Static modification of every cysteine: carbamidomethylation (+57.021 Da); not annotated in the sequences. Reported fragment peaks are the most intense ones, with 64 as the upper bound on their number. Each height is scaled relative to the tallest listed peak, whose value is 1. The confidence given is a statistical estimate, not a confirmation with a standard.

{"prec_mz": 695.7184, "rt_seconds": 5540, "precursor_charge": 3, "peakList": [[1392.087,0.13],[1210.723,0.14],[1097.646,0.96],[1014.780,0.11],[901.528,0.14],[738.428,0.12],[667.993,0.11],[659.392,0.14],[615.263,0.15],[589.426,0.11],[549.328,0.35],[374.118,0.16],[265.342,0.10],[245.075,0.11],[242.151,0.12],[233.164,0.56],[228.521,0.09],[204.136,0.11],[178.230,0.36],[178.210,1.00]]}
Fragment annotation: 204.14: y(2)+; 233.16: a(2)+; 242.15: int. LQ; 374.12: int. EDE; 549.33: y(9)++; 659.39: y(6)+; 738.43: int. PVK[+114.0429]WI; 901.53: y(7)+; 1097.65: y(9)+; 1210.72: y(10)+
Peptide candidates: {"FIEDELQIPVK[+114.0429]WIGVGK": 0.90}
Mods: a diglycine remnant of ubiquitin on K11
Order not fixed by the main ion series: F1-Q7, P9-V10, W12-V15, G16-K17

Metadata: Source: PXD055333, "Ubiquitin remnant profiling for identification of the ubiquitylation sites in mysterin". The origin of the sample is Homo sapiens. Conditions of this sample: strain: HEK293T; material: cells; genotype: mysterin RING finger and ATPase mutant (H4014N/K2426A/K2775A) overexpression; extract: K-ε-GG ubiquitin remnant peptide enrichment. Digestion: trypsin. Instrument: Orbitrap Fusion Lumos; fragmentation: HCD.